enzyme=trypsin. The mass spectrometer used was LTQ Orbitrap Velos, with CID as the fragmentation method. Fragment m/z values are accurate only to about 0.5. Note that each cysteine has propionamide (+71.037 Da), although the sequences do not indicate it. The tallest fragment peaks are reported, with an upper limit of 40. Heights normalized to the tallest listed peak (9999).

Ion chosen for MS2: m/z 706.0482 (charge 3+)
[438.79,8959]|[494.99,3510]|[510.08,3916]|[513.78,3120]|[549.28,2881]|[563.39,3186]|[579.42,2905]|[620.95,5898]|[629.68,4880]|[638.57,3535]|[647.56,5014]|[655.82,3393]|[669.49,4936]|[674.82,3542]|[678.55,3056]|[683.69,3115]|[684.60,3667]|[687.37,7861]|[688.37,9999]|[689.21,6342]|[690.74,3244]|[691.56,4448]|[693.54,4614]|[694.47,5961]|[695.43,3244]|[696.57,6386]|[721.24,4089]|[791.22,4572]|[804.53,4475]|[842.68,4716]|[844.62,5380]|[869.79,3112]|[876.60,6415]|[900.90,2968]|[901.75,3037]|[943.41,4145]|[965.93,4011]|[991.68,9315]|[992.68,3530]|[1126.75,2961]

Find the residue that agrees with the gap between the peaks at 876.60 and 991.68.
The separation is 115.08, consistent with aspartate (D) at residue mass 115.03.

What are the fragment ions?
y5 (579.42), y8 +PSL (876.60), y9 +D (991.68), y15^2 (844.62), y16^2 +L (900.90), b9^2 (513.78), b11^2 +VD (620.95), b12^2 +P (669.49), b16^2 (869.79), b17^2 +F (943.41), b10^2 or y15^3 (563.39), y9 isotope (992.68)

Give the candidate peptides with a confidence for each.
  SEVLLKENIVDPSLEAFGR, confident, 99%

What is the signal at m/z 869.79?
The peak at m/z 869.79 is assigned to b16^2, which represents the first 16 residues (SEVLLKENIVDPSLEA), charge 2+.